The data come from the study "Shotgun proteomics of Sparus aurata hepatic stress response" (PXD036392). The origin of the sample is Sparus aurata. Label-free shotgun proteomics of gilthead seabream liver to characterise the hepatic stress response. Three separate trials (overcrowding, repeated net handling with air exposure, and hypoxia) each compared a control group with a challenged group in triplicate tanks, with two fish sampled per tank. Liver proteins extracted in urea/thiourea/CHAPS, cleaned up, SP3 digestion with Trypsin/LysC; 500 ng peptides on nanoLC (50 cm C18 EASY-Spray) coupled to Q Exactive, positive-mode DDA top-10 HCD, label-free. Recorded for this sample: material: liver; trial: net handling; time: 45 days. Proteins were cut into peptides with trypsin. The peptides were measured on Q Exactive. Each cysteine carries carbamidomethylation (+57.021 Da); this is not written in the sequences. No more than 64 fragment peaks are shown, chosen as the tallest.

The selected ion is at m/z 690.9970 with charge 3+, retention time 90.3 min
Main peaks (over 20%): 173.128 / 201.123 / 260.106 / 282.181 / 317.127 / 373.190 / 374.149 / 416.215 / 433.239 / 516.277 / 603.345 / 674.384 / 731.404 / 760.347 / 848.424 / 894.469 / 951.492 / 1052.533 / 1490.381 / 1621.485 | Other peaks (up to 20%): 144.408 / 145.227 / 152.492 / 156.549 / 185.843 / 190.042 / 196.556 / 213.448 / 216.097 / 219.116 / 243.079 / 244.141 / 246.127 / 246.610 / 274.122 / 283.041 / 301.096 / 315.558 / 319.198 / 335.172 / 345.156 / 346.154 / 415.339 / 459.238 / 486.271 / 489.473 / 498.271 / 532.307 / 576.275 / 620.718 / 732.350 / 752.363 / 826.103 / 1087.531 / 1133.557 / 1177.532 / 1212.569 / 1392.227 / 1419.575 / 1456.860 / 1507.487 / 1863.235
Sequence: VCLLGCGVCTGYGAAVNTAK
P(correct): 99%
Not ruled out: none found
Modified residues: only the fixed ones; Elemental formula: C86H143N25O28S3; Bond coverage: 14 of 19; Protein: Alcohol dehydrogenase 1 (LOC115566466, A0A671WN04); Residues: 171-190; Taxon: Sparus aurata; Order not fixed by the main ion series: V1-C2, G5-G7, T18-K20
Interpreted peaks: y2-NH3 = 201.12, NT internal = 216.10, CL-CO internal = 246.13, b2 = 260.11, CL internal = 274.12, CGV internal = 317.13, y3 = 319.20, b3 = 373.19, GCGV internal = 374.15, y4-NH3 = 416.22, y4 = 433.24, b4 = 486.27, y5 = 532.31, y6 = 603.35, y7 = 674.38, y8 = 731.40, a7 = 732.35, b7 = 760.35, y9 = 894.47, y10 = 951.49, y11 = 1052.53, y12 = 1212.57